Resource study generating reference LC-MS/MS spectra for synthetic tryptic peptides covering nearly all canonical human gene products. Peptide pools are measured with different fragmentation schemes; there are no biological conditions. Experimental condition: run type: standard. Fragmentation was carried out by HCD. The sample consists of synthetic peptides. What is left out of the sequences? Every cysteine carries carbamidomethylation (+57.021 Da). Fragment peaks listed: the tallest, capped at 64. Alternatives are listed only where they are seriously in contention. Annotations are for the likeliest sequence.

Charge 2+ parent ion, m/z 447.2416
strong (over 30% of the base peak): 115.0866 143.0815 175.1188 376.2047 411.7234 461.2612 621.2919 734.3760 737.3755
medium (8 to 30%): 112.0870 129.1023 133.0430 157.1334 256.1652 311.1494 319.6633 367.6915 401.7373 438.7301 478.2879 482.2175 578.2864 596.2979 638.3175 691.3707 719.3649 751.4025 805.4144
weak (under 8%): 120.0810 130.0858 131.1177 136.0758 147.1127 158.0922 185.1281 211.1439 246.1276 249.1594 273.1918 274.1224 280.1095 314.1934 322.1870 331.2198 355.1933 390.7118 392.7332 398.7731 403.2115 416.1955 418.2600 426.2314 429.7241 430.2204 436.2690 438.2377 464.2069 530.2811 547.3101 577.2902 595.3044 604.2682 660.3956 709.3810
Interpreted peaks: 175.1188: y1 | 331.2198: y2 | 478.2879: y3 | 638.3175: y4 | 319.6633: y4^2 | 751.4025: y5 | 376.2047: y5^2 | 411.7234: y6^2 | 143.0815: b2 | 256.1652: b3 | 416.1955: b4 | 719.3649: b6 | 158.0922: y1-17 | 314.1934: y2-17 | 461.2612: y3-17 | 621.2919: y4-17 | 311.1494: y4-17^2 | 734.3760: y5-17 | 367.6915: y5-17^2 | 805.4144: y6-17 | 403.2115: y6-17^2 | 115.0866: a2 | 691.3707: a6 | 438.2377: parent-18^2 | 438.7301: parent-17^2 | 157.1334: AL-28 internal | 185.1281: AL internal | 246.1276: LC-28 internal | 274.1224: LC internal | 464.2069: CFR internal | 577.2902: LCFR internal | 112.0870: imm(R-17) | 120.0810: imm(F) | 133.0430: imm(C(cam))
Possible peptides: {"AALCFRR": 0.99}
Mods: only the fixed ones | Monoisotopic mass: 892.4701 Da | Explained intensity: 77% | Order taken from the database: none